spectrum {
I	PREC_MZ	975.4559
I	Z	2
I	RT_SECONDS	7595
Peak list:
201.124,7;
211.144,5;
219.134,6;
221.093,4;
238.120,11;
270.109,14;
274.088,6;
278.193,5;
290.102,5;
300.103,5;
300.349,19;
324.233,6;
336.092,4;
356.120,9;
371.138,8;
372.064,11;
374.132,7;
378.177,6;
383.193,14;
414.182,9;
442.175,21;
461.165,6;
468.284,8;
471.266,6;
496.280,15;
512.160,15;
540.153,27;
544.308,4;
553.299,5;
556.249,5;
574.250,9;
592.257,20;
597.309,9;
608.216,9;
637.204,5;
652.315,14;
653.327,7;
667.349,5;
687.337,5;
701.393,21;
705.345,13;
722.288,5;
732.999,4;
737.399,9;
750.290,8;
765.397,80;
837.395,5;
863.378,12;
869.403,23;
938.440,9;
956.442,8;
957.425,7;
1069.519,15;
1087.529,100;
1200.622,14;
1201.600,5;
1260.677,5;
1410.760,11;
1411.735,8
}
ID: M(ox)GS(ph)PAPLLPGDLLGGGSDSI
Match confidence: 90%
Modified residues: oxidation on M1 and phosphorylation on S3
Calculated mass: 1948.8853 Da
Precursor error: +6.1 ppm
From protein: Trinucleotide repeat-containing gene 6B protein (TNRC6B, Q9UPQ9)
Organism: Homo sapiens
Measured neutral mass: 1948.897 Da
Stretches of unproven order: M1-S3, P4-A5, P9-L12, G14-D18, S19-I20
Peaks accounted for: 201.124 -> y2-H2O; 211.144 -> int. PL; 219.134 -> y2; 270.109 -> int. PGD; 274.088 -> b3-H3PO4; 371.138 -> b4-H3PO4; 372.064 -> b3; 383.193 -> int. LPGD; 442.175 -> b5-H3PO4; 496.280 -> int. PGDLL; 512.160 -> a5; 540.153 -> b5; 553.299 -> int. PGDLLG; 574.250 -> y7-H2O; 592.257 -> y7; 637.204 -> b6; 652.315 -> b7-H3PO4; 687.337 -> y8-H2O; 705.345 -> y8; 750.290 -> b7; 765.397 -> b8-H3PO4; 863.378 -> b8; 1069.519 -> y12-H2O; 1087.529 -> y12; 1200.622 -> y13; 1260.677 -> b13-H3PO4; 1410.760 -> y15

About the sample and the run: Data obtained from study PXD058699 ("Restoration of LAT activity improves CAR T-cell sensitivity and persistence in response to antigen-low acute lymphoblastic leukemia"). Source species: Homo sapiens. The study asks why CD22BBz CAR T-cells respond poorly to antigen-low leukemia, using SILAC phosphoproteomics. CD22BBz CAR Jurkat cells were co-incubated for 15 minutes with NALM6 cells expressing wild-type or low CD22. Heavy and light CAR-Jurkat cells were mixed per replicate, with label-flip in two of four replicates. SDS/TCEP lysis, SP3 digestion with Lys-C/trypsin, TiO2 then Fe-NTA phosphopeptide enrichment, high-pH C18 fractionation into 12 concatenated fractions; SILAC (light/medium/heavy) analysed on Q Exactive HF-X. The peptides come from proteins digested with trypsin. Instrument = Q Exactive HF-X; fragmentation = HCD.